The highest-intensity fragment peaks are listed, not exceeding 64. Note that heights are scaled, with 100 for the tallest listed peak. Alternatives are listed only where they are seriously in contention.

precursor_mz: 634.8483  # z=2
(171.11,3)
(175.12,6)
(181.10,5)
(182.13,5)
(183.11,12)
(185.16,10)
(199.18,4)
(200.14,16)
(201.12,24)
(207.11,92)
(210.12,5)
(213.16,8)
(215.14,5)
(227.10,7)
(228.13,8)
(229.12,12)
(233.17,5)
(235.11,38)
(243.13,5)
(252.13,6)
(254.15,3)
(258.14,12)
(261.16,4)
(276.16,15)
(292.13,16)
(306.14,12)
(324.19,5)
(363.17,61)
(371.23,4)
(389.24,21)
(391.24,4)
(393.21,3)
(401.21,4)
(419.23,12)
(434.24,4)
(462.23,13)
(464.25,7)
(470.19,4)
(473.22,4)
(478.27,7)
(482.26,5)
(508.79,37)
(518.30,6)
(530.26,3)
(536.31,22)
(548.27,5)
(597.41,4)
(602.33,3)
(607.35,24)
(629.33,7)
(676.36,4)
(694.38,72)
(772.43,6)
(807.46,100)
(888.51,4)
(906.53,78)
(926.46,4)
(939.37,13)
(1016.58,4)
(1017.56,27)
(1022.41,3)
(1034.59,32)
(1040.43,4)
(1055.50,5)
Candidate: AYQVLSAFLEK
P(correct): 0.99
Modified residues: none; Chemical formula: C60H93N13O17; Observed mass: 1267.682 Da
Ion assignments: 276.16 y2, 389.24 y3, 536.31 y4, 607.35 y5, 694.38 y6, 807.46 y7, 906.53 y8, 1034.59 y9, 235.11 b2, 363.17 b3, 462.23 b4, 258.14 y2-H2O, 371.23 y3-H2O, 518.30 y4-H2O, 676.36 y6-H2O, 888.51 y8-H2O, 1016.58 y9-H2O, 1017.56 y9-NH3, 508.79 y9-H2O++, 207.11 a2, 434.24 a4, 183.11 int. LS-H2O, 185.16 int. VL-CO, 200.14 int. QV-CO, 201.12 int. LS, 213.16 int. VL, 215.14 int. LE-CO, 228.13 int. QV, 233.17 int. FL-CO, 243.13 int. LE, 261.16 int. FL, 292.13 int. YQ, 306.14 int. SAF, 419.23 int. LSAF

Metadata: The origin of the sample is Aquifex aeolicus. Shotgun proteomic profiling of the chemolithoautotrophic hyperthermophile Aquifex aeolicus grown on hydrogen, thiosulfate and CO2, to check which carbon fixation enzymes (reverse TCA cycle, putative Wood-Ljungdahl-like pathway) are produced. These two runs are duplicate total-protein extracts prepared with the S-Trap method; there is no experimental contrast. Sample conditions: strain: VF5; material: cells; medium: SME mineral medium with thiosulfate under H2/CO2; time: late exponential phase; extract: total protein extract (5% SDS), S-Trap digestion. Protein digestion was performed with trypsin. Fragment spectra were generated by HCD and measured on Q Exactive.